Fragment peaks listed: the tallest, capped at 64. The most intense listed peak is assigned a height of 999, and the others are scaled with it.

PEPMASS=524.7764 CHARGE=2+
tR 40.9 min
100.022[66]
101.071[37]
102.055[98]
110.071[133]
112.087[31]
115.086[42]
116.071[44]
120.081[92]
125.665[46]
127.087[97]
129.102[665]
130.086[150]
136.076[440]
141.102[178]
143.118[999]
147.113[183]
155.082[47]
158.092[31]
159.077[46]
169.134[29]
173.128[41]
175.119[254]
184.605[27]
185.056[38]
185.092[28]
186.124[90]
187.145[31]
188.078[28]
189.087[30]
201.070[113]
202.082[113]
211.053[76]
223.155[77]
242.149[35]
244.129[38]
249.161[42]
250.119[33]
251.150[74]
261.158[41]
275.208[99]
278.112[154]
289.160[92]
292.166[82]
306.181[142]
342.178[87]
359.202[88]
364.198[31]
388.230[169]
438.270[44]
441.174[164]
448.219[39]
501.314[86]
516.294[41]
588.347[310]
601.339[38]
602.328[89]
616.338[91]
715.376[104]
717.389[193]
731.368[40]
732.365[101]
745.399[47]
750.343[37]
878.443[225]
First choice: (+57.02)-IYNYYKK
Confidence in the match: 0.90
PTMs: carbamidomethylation on the N-terminus; Precursor error: -0.7 ppm; Species: Homo sapiens
Labelled peaks: 129.102 is y1-H2O+; 130.086 is y1-NH3+; 136.076 is immonium Y; 143.118 is a1+; 147.113 is y1+; 275.208 is y2+; 306.181 is a2+; 438.270 is y3+; 441.174 is internal YNY; 448.219 is b3+; 601.339 is y4+; 715.376 is y5+; 878.443 is y6+

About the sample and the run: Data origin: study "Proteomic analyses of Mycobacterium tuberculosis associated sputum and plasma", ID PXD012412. The study covers Mycobacterium tuberculosis and Homo sapiens. Experimental condition: extract: FASP tryptic digest. The proteins underwent trypsin digestion. Spectra were recorded on Q Exactive using HCD fragmentation.